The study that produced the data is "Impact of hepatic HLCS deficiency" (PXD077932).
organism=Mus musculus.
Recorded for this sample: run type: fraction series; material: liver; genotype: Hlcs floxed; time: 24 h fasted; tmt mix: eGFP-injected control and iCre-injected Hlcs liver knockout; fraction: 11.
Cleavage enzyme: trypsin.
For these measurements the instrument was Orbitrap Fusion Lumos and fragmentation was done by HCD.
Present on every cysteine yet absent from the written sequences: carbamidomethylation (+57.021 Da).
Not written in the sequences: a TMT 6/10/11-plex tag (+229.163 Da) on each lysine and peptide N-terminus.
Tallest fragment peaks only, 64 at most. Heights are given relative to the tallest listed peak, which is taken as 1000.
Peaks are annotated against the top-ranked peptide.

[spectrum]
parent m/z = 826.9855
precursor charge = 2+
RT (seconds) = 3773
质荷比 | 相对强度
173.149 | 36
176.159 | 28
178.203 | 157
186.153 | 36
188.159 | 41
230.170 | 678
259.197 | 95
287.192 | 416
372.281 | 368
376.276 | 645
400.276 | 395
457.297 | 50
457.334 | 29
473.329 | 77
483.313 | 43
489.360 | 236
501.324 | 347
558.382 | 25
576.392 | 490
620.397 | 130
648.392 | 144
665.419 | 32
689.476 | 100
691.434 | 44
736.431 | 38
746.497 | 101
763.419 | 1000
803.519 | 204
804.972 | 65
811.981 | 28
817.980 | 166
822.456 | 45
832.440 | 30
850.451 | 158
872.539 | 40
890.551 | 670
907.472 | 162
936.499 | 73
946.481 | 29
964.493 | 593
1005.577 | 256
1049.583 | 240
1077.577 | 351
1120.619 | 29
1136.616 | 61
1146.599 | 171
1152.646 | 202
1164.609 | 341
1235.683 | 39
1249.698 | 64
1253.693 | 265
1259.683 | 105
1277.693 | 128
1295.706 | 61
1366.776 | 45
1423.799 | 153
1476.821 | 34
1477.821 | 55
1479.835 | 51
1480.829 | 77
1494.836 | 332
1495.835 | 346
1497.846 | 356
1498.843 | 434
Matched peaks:
ion	m/z
y1+ +K	376.276
y2+ +I	489.360
y3+ +S	576.392
y4+ +I	689.476
y5+ +G	746.497
y6+ +G	803.519
y7+ +S	890.551
y8+ +D	1005.577
y9+ +F	1152.646
y10+ +T	1253.693
y11+ +I	1366.776
b1+ +G	287.192
b2+ +I	400.276
b3+ +T	501.324
b4+ +F	648.392
b5+ +D	763.419
b6+ +S	850.451
b7+ +G	907.472
b8+ +G	964.493
b9+ +I	1077.577
b10+ +S	1164.609
b11+ +I	1277.693
y3-H2O+	558.382
y7-H2O+	872.539
y10-H2O+	1235.683
b3-H2O+	483.313
b6-H2O+	832.440
b8-H2O+	946.481
b10-H2O+	1146.599
b11-H2O+	1259.683
a1+	259.197
a2+	372.281
a3+	473.329
a4+	620.397
a6+	822.456
a8+	936.499
a9+	1049.583
a10+	1136.616
a11+	1249.698
p-H2O++	817.980
tag ion	230.170
First choice: GITFDSGGISIK [99%]
Calculated monoisotopic mass: 1651.9551 Da; Precursor mass error: +0.8 ppm; Share of listed intensity explained: 79%; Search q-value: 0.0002; From protein: Cytosol aminopeptidase (Lap3, Q9CPY7); Precursor neutral mass: 1651.956 Da; Order not fixed by the main ion series: none